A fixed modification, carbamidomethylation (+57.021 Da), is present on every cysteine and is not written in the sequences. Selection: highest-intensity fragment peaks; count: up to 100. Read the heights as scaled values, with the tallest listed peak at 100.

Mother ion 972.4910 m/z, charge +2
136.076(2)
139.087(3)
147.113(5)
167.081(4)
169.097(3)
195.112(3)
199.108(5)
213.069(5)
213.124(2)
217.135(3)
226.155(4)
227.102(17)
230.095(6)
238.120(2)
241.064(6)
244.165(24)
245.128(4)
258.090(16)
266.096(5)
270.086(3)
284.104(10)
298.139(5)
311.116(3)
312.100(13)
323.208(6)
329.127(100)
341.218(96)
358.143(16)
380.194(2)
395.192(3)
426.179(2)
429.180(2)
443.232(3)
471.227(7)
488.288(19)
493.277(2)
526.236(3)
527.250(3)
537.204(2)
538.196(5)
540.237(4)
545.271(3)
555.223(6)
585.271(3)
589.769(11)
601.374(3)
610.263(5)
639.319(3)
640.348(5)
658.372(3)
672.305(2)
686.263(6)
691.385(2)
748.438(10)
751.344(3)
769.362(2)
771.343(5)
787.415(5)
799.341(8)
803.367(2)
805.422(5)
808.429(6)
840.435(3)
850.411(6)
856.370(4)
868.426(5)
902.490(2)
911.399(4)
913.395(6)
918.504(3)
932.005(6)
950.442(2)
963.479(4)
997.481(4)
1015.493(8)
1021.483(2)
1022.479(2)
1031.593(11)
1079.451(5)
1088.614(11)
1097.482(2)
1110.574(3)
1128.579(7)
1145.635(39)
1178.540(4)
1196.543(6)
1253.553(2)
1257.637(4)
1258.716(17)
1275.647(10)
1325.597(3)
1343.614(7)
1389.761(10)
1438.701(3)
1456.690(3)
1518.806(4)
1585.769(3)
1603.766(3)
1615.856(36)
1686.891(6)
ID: CPAPEMLGGPSVFIFPPK 99%
Mods: only the fixed ones; Formula: C91H138N20O23S2; Precursor mass error: -0.5 ppm; Matched intensity: 73%; Bonds covered: 15 of 17; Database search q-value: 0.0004; Neutral mass: 1942.967 Da
Interpreted peaks: {"y_1": 147.11, "internal PA": 169.10, "internal PP": 195.11, "internal PE-CO": 199.11, "internal FP-CO": 217.14, "y_2-H2O": 226.16, "internal PE": 227.10, "a_2": 230.10, "y_2": 244.17, "internal FP": 245.13, "b_2": 258.09, "internal APE": 298.14, "b_3-H2O": 311.12, "y_3-H2O": 323.21, "b_3": 329.13, "y_3": 341.22, "internal PEM": 358.14, "internal PAPE": 395.19, "b_4": 426.18, "internal APEM": 429.18, "internal PEML": 471.23, "y_4": 488.29, "internal PAPEM": 526.24, "b_5": 555.22, "internal PEMLGG": 585.27, "y_5": 601.37, "internal PAPEML": 639.32, "b_6": 686.26, "internal PSVFIF": 691.39, "y_6": 748.44, "b_7": 799.34, "y_15++": 808.43, "b_8": 856.37, "b_9": 913.40, "prec-H2O++": 963.48, "y_9": 1031.59, "y_10": 1088.61, "b_11": 1097.48, "y_11": 1145.64, "b_12-H2O": 1178.54, "b_12": 1196.54, "y_12": 1258.72, "b_13-H2O": 1325.60, "b_13": 1343.61, "y_13": 1389.76, "b_14": 1456.69, "y_14": 1518.81, "b_15": 1603.77, "y_15": 1615.86, "y_16": 1686.89}

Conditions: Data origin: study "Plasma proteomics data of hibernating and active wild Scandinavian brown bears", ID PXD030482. Sample origin: Ursus arctos arctos. The sample was digested using trypsin. The mass spectrometer used was Q Exactive HF, with HCD as the fragmentation method.